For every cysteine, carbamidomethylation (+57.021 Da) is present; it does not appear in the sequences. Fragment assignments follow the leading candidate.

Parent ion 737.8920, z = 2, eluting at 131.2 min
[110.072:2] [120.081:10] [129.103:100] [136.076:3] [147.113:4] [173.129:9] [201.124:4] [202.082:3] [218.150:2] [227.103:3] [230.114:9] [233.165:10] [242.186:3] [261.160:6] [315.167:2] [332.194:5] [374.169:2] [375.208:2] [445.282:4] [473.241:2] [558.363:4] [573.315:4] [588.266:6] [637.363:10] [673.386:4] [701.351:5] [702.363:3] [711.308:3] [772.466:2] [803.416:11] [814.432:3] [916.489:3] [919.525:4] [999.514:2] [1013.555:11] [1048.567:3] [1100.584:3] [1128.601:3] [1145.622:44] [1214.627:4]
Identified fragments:
- 147.11: y1 +K
- 803.42: y7
- 1013.56: y9 +PL
- 1100.58: y10 +S
- 1214.63: y11 +N
- 261.16: b2 +FL
- 375.21: b3 +N
- 129.10: y1-H2O
- 233.17: a2
- 315.17: internal-LNS
- 120.08: imm F
Proposed sequence: FLNSPLPSIEETK, 0.99
Formula: C67H107N15O22
Calculated mass: 1473.7715 Da
Bonds covered: 5 of 12
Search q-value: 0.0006
Protein: Gamma-tubulin complex component (TUBGCP5, A0A8V0XEE8)
Position in protein: 103-115
Protein's organism: Gallus gallus
Precursor neutral mass: 1473.769 Da
Residues the ladder does not order: F1-L2, P5-L6, P7-T12

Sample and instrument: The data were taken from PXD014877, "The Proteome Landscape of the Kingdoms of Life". Sample details: organism: Gallus gallus; fraction: high-pH fraction 7. Enzymatic digestion was performed using trypsin. Data were collected with HCD fragmentation on Q Exactive.